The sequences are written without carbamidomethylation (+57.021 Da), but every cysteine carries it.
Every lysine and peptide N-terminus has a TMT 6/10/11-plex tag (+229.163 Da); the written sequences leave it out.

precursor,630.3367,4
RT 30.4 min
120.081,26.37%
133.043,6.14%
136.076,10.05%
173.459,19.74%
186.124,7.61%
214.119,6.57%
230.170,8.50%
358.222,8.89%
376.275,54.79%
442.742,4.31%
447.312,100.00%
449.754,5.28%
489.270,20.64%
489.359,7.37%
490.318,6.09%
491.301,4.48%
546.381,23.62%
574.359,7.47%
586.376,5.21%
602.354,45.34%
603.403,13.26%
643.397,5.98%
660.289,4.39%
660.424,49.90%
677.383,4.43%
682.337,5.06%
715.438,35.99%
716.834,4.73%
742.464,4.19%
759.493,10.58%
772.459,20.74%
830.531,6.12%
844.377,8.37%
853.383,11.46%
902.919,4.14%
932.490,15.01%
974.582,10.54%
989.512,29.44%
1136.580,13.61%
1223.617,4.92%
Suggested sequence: VCLIGCGFSTGYGSAVNVAK, probability 99%
Chemical formula: C105[13C]8H182N26[15N]2O32S2
Calculated monoisotopic mass: 2517.3125 Da
Matched intensity: 82%
Backbone bonds with an ion: 15 of 19
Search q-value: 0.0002
Order not shown by the fragments: V1-C2, T10-Y12, G13-S14
Explained peaks: 120.08 [Imm-F] | 133.04 [Imm-C(cam)] | 136.08 [Imm-Y] | 186.12 [internal VN-CO] | 214.12 [internal VN] | 230.17 [cleaved tag] | 376.28 [y1] | 447.31 [y2] | 489.27 [b2] | 546.38 [y3] | 574.36 [a3] | 602.35 [b3] | 643.40 [y4-NH3] | 660.42 [y4] | 715.44 [b4] | 742.46 [y5-NH3] | 759.49 [y5] | 772.46 [b5] | 830.53 [y6] | 932.49 [b6] | 974.58 [y8] | 989.51 [b7] | 1136.58 [b8] | 1223.62 [b9]

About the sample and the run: Sample source (organism): Homo sapiens. Sample details: material: sperm from semen; clinical group: normal. Proteins were cut into peptides with trypsin. Measured on Orbitrap Fusion (HCD).